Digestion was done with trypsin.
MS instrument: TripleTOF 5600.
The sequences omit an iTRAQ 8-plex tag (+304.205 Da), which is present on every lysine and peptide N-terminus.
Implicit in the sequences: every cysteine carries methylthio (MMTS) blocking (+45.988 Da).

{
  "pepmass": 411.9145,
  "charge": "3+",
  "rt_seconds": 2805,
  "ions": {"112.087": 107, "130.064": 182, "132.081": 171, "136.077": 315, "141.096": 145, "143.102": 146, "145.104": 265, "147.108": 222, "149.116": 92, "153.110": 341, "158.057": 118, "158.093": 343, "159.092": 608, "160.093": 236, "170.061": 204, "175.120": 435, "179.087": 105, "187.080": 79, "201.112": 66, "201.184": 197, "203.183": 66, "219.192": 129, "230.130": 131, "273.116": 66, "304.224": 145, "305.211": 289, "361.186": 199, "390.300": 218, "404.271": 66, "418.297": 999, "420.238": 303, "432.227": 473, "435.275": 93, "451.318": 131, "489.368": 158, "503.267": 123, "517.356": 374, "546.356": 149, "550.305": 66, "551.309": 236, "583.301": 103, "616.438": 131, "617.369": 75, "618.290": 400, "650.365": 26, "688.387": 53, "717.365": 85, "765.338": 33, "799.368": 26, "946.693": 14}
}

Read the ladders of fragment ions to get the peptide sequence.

The 3+ precursor at m/z 411.9145 corresponds to a neutral mass of 1232.722 Da.

Reading the y ions from the C-terminus, with water plus a proton (19.018) as the start:
y1 175.120: +156.102 = R
y(n) 361.186: +186.066 = a gap, perhaps W, or A + D, or E + G
y(n) 432.227: +71.041 = A
y(n) 618.290: +186.063 = W
y(n) 717.365: +99.075 = V
MH+ - last y ion: 516.36 = a gap, perhaps L/I + V, after taking off the terminal +304.21

Stepping through the b ions from the N-terminus, beginning from a proton (1.007):
b1 418.297: +417.290 = L/I with the terminal +304.21
b2 517.356: +99.059 = V
b3 616.438: +99.082 = V

Together the steps give LVVWA[gap 186.066]R, with each open stretch written as its mass. Leu and Ile weigh the same, so both are written L.

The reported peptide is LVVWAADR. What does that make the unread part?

- AD: calculated 186.064, observed 186.066
The peptide's calculated mass is 1232.718 Da.

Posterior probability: 98%
Explained peaks: imm R-NH3 at 112.087; y1-NH3 at 158.093; imm W at 159.092; y1 at 175.120; y2-NH3 at 273.116; whole tag at 305.211; y3 at 361.186; a1 at 390.300; b1 at 418.297; y4 at 432.227; a2 at 489.368; b2 at 517.356; b3 at 616.438; parent 2+ at 617.369; y5 at 618.290; y6 at 717.365